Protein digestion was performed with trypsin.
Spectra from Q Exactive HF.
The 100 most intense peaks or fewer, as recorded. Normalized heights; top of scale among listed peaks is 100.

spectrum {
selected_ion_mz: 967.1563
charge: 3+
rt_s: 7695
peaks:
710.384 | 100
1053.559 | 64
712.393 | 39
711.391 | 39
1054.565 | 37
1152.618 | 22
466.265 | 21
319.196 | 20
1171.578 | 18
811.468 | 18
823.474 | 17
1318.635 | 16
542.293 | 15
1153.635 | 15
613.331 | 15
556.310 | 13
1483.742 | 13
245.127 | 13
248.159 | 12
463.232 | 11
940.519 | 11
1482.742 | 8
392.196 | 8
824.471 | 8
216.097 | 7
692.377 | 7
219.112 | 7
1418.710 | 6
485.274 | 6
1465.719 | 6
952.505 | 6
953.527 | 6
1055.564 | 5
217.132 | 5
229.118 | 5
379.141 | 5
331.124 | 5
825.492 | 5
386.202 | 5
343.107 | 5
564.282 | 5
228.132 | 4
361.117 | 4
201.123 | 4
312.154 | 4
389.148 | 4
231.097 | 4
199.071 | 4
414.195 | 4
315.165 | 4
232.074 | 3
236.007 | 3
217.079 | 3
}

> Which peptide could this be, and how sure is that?
GLKGEAGVVEC[Carbamidomethyl]AFVDSQVTELPFFATK
Confidence: 0.99

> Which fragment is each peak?
* 710.384 = y6
* 1053.559 = y9
* 712.393 = b8
* 711.391 = y6 iso1
* 1054.565 = y9 iso1
* 1152.618 = y10
* 466.265 = y4
* 319.196 = y3
* 1171.578 = b12
* 811.468 = b9
* 823.474 = y7
* 1318.635 = b13
* 613.331 = b7
* 556.310 = b6
* 1483.742 = y13 iso1
* 245.127 = int(PF)
* 248.159 = y2
* 463.232 = int(PFFA)
* 940.519 = b10
* 1482.742 = y13
* 392.196 = int(PFF)
* 824.471 = y7 iso1
* 216.097 = int(SQ)
* 692.377 = y6-H2O
* 219.112 = int(AF)
* 485.274 = b5
* 1465.719 = y13-NH3
* 952.505 = y8
* 1055.564 = y9 iso2
* 217.132 = int(PF-CO)
* 229.118 = int(VE)
* 379.141 = int(C[Carbamidomethyl]AF)
* 331.124 = int(DSQ)
* 386.202 = int(KGEA)
* 343.107 = int(EC[Carbamidomethyl]A-H2O)
* 564.282 = int(PFFAT)
* 228.132 = int(QV)
* 361.117 = int(EC[Carbamidomethyl]A)
* 201.123 = int(VT)
* 389.148 = int(VEC[Carbamidomethyl])
* 231.097 = int(TE)
* 315.165 = int(KGE)
* 232.074 = int(C[Carbamidomethyl]A)